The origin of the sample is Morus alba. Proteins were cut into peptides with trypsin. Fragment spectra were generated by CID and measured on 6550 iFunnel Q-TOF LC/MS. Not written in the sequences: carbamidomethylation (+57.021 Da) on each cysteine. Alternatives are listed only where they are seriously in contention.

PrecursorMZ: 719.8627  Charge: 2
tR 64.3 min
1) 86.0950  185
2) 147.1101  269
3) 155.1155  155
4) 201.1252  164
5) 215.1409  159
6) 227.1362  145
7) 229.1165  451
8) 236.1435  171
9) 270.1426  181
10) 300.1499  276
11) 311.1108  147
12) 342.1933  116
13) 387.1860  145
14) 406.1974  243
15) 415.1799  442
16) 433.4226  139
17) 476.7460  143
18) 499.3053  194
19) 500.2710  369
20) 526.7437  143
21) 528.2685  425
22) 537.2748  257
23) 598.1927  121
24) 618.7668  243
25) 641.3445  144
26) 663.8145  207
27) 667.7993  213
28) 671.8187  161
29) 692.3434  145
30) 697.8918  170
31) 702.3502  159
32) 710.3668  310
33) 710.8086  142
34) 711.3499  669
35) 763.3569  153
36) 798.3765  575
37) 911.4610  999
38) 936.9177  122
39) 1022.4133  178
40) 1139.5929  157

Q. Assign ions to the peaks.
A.
m/z 537.27: y(4)
m/z 711.35: y(6)
m/z 798.38: y(7)
m/z 911.46: y(8)
m/z 229.12: b(2)
m/z 300.15: b(3)
m/z 415.18: b(4)
m/z 528.27: b(5)
m/z 641.34: b(6)
m/z 710.37: b(7)-H2O
m/z 201.13: a(2)
m/z 387.19: a(4)
m/z 500.27: a(5)
m/z 86.10: immonium L/I

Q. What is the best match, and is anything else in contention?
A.
- LDADILSSSNTFR (confidence 99%)

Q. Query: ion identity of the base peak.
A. m/z 911.4610 represents y(8), namely the last 8 residues (LSSSNTFR), charge 1+.

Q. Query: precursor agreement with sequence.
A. By calculation the m/z is 719.8623, which means an error of +0.6 ppm.

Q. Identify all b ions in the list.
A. b2, b3, b4, b5 and b6.